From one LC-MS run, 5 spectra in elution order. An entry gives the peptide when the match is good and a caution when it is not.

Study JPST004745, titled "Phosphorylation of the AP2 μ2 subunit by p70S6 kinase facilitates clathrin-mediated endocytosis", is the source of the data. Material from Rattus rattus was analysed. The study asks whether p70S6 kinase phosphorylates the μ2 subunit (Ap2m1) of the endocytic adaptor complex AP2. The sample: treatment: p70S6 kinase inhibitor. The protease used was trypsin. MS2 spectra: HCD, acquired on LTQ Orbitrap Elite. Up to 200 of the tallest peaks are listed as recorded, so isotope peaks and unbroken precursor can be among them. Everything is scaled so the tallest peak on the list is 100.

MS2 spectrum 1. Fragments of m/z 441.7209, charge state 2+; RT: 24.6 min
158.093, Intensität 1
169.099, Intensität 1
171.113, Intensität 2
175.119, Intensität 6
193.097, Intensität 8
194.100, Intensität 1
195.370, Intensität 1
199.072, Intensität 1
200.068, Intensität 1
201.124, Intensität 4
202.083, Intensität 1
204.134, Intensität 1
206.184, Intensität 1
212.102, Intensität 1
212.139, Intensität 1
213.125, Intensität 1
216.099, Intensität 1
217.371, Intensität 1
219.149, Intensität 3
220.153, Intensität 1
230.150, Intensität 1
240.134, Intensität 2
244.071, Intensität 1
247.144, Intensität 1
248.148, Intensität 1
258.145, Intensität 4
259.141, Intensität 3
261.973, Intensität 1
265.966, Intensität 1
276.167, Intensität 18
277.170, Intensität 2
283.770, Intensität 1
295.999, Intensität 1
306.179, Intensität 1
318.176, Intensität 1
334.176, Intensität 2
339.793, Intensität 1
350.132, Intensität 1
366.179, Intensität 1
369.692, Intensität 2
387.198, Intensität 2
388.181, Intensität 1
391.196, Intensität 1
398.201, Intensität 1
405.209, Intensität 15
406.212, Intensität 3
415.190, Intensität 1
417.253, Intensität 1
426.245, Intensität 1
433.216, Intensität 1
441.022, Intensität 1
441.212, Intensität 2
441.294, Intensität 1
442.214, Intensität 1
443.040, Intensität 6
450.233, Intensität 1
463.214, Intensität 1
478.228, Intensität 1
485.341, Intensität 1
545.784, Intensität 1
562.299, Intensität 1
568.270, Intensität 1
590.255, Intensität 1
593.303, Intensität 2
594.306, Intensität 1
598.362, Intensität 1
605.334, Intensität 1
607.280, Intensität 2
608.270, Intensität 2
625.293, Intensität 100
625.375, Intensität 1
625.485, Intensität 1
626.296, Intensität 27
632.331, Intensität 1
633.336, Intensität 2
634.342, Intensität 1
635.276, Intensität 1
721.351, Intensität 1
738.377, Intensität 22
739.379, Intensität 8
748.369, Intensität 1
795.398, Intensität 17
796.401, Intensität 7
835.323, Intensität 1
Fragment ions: nothing assigned
Candidate: unknown

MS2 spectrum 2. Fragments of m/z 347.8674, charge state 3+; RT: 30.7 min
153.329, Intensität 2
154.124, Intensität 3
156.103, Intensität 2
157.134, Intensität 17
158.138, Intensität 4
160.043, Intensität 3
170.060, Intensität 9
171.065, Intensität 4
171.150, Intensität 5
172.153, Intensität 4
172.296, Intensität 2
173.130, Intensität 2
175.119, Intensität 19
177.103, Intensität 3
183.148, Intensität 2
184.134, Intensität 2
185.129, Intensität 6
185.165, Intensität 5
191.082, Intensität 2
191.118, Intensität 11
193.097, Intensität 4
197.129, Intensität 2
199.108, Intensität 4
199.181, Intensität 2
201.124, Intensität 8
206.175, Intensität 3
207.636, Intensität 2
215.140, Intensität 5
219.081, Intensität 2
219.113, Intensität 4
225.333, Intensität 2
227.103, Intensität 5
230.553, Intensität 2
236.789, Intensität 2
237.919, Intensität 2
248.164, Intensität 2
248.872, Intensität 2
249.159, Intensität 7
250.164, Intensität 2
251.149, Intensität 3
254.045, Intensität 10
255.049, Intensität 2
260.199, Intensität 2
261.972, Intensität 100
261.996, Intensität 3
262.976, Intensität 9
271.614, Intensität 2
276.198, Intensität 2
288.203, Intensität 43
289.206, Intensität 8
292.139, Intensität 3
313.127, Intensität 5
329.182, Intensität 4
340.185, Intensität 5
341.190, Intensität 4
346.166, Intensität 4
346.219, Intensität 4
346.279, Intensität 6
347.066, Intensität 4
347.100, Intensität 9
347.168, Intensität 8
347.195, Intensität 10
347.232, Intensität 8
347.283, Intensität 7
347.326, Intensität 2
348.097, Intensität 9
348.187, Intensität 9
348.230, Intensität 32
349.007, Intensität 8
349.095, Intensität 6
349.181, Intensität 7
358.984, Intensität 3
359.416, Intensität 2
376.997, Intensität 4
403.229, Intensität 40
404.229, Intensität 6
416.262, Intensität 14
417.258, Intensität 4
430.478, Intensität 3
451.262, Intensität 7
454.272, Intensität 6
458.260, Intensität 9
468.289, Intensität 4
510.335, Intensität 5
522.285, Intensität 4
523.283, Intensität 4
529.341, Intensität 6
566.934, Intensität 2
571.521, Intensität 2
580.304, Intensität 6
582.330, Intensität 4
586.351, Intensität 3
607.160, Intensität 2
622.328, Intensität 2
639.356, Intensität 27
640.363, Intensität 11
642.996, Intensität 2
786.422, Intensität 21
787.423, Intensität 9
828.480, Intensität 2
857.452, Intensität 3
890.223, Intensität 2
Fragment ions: 454.27 y3, 582.33 y4, 639.36 y5, 786.42 y6, 857.45 y7, 185.13 b2, 403.23 b4, 622.33 y5-NH3, 157.13 a2, 347.17 internal-AAFG, 158.14 a2 isotope, 404.23 b4 isotope, 640.36 y5 isotope, 787.42 y6 isotope
Candidate: LAAFGQLH(cam)K
Assignment confidence: 50%

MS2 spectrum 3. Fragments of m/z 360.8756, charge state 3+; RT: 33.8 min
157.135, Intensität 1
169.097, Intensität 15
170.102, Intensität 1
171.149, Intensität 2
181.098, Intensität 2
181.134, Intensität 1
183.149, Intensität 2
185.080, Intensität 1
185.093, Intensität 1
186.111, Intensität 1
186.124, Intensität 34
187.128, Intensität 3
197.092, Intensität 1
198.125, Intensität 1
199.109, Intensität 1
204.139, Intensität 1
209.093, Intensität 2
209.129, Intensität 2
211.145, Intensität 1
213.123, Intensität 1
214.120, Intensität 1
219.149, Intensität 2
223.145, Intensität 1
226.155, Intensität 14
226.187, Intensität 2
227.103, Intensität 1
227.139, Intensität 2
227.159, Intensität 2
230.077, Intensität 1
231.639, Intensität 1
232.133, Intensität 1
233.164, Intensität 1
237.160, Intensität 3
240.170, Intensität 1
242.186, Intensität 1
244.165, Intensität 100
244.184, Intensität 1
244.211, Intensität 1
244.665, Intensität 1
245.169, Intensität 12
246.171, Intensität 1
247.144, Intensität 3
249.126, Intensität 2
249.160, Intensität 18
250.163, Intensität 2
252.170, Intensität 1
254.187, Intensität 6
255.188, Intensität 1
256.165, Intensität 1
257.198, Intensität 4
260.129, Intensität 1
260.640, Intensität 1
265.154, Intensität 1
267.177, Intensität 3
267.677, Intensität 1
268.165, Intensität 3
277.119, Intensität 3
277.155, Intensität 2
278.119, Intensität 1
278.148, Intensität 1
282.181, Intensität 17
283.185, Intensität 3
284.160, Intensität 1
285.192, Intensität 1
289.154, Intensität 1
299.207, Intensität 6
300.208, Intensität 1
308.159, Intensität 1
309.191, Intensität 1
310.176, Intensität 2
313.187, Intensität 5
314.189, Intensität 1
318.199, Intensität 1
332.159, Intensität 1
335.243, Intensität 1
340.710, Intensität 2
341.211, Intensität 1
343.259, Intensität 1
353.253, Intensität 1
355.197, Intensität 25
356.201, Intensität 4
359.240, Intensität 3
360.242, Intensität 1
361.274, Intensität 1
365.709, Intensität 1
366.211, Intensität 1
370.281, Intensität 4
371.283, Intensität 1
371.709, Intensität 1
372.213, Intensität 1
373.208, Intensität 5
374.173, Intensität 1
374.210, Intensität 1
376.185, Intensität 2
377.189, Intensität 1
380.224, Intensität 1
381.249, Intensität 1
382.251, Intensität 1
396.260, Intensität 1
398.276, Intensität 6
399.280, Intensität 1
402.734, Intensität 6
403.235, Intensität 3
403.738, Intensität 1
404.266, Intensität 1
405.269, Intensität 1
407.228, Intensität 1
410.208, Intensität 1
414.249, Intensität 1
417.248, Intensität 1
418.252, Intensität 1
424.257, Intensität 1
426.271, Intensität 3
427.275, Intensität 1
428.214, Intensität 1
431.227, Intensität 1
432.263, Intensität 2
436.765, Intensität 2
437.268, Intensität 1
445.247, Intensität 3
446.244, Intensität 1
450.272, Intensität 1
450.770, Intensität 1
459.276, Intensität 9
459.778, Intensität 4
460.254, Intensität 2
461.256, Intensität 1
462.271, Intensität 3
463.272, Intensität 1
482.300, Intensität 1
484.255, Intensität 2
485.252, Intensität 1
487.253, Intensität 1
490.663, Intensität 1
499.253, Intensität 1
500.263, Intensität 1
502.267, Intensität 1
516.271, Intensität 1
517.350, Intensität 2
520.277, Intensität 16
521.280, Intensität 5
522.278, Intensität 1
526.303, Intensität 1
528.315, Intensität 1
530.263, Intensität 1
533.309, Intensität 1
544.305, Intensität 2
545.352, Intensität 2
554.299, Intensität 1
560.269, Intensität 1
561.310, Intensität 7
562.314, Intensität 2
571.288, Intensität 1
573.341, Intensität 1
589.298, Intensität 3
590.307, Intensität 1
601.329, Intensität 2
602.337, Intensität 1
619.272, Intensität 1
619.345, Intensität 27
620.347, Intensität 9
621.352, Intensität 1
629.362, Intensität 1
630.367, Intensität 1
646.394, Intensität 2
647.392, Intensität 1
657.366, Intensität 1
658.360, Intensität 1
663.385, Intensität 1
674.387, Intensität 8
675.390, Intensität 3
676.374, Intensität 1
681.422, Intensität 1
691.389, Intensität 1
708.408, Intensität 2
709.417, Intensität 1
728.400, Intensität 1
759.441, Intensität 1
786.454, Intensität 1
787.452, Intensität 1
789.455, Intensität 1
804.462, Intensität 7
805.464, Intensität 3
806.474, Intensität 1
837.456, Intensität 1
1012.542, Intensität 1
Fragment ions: 244.17 y2, 373.21 y3, 520.28 y4, 260.64 y4++, 619.35 y5, 310.18 y5++, 804.46 y6, 402.73 y6++, 459.28 y7++, 277.16 b2, 462.27 b3, 231.64 b3++, 708.41 b5, 837.46 b6, 226.16 y2-H2O, 227.14 y2-NH3, 502.27 y4-H2O, 601.33 y5-H2O, 786.45 y6-H2O, 450.27 y7-H2O++, 445.25 b3-NH3, 249.16 a2, 355.20 parent-NH3+++, 199.11 internal-EP-CO, 209.09 internal-EP-H2O, 219.15 internal-VF-CO, 227.10 internal-EP, 247.14 internal-VF, 257.20 internal-K(cam)V-CO, 277.12 internal-FE, 285.19 internal-K(cam)V, 299.21 internal-LK(cam), 374.17 internal-FEP, 376.19 internal-VFE, 398.28 internal-LK(cam)V, 432.26 internal-K(cam)VF, 250.16 a2 isotope, 278.12 internal-FE isotope, 300.21 internal-LK(cam) isotope, 374.21 y3 isotope, 377.19 internal-VFE isotope, 399.28 internal-LK(cam)V isotope, 403.24 y6++ isotope, 403.74 y6++ 2nd isotope, 450.77 y7-H2O++ isotope, 459.78 y7++ isotope, 463.27 b3 isotope, 521.28 y4 isotope, 522.28 y4 2nd isotope, 602.34 y5-H2O isotope, 620.35 y5 isotope, 621.35 y5 2nd isotope, 709.42 b5 isotope, 787.45 y6-H2O isotope, 805.46 y6 isotope, 806.47 y6 2nd isotope
Candidate: YLK(cam)VFEPK
Assignment confidence: 90%

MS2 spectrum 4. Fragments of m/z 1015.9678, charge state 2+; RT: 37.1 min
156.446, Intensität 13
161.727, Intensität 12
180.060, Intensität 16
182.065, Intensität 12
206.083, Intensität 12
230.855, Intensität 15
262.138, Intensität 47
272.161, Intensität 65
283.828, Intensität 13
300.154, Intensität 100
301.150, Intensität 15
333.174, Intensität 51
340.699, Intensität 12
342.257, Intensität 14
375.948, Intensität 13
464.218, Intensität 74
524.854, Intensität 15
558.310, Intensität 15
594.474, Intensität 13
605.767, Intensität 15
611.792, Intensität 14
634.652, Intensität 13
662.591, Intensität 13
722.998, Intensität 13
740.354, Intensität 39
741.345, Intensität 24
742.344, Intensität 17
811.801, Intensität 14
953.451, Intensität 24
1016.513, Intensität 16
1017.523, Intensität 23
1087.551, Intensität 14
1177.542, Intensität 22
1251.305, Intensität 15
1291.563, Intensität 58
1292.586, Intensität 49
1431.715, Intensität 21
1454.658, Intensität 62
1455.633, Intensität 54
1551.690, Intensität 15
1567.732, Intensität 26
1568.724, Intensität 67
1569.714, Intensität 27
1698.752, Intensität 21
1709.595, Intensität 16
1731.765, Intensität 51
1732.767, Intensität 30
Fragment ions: 262.14 y2, 333.17 y3, 464.22 y4, 740.35 y6, 1177.54 y10, 1568.72 y13, 1731.77 y14, 300.15 b2, 1291.56 b10, 1454.66 b11, 1567.73 b12, 1698.75 b13, 1551.69 y13-NH3, 272.16 a2, 1732.77 y14 isotope
Candidate: (cam)-LEYNYNSHNVYIMADK
Assignment confidence: 25%
Alternative assignments: LE(cam)YNYNSHNVYIMADK [10%]

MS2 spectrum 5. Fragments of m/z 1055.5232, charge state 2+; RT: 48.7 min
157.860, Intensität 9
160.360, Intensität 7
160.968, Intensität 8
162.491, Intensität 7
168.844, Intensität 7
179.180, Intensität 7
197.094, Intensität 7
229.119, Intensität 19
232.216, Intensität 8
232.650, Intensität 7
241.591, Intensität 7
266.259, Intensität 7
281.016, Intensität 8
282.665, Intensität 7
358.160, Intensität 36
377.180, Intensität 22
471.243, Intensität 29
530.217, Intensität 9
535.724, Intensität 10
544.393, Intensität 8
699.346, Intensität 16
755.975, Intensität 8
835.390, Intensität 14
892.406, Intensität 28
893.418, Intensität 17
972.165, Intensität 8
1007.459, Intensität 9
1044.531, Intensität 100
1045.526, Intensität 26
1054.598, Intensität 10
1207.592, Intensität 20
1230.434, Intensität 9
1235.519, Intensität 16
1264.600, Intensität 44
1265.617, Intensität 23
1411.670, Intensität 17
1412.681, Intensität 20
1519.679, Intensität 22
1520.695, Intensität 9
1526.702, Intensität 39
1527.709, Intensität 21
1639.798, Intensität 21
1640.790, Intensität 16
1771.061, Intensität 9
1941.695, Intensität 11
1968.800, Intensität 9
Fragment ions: 1044.53 y10, 1207.59 y11, 1264.60 y12, 1411.67 y13, 1526.70 y14, 1639.80 y15, 229.12 b2, 358.16 b3, 471.24 b4, 699.35 b6, 1045.53 y10 isotope, 1412.68 y13 isotope, 1527.71 y14 isotope, 1640.79 y15 isotope
Candidate: LDEILDFGYPQNSETGALK
Assignment confidence: 90%